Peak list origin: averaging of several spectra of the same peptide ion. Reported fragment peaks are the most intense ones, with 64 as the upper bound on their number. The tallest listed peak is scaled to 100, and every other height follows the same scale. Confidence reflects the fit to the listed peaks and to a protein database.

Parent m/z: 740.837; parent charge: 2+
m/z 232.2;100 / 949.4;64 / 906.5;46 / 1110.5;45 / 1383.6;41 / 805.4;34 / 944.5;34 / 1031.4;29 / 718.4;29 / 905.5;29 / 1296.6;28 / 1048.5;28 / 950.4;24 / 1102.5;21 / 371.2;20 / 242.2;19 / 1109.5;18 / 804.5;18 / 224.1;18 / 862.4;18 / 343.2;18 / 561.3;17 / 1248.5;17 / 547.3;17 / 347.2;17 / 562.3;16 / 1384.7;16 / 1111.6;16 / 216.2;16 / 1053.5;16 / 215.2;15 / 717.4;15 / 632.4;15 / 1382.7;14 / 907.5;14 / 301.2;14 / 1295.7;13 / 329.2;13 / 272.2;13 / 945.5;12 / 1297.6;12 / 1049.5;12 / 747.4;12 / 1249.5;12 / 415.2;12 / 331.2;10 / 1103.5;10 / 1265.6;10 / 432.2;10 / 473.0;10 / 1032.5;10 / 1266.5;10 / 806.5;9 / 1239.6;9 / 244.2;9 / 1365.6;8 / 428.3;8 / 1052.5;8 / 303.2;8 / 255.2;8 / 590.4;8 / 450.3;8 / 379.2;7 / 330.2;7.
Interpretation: PSGEGFTSGVTNN(deam)GR
Estimated probability: 99%
Theoretical neutral mass: 1479.6590 Da
Share of listed intensity explained: 49%
Bonds covered: 11 of 14
Protein's organism: Escherichia coli
Peaks accounted for:
- y2, 232.2
- y3, 347.2
- y5, 562.3
- y7, 718.4
- y8, 805.4
- y9, 906.5
- y10, 1053.5
- y11, 1110.5
- y12, 1239.6
- y13, 1296.6
- y14, 1383.6
- b3, 242.2
- b4, 371.2
- b5, 428.3
- y2-NH3, 215.2
- y3-H2O, 329.2
- y14-H2O, 1365.6
- b3-H2O, 224.1
- a4, 343.2
- a6, 547.3
- y8 isotope, 806.5
- y9 isotope, 907.5
- y11 isotope, 1111.6
- y13 isotope, 1297.6
- y14 isotope, 1384.7

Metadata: The sample was taken from Escherichia coli. Ion dissociation was performed by HCD. The fragment scans are low resolution (about ±0.5 m/z).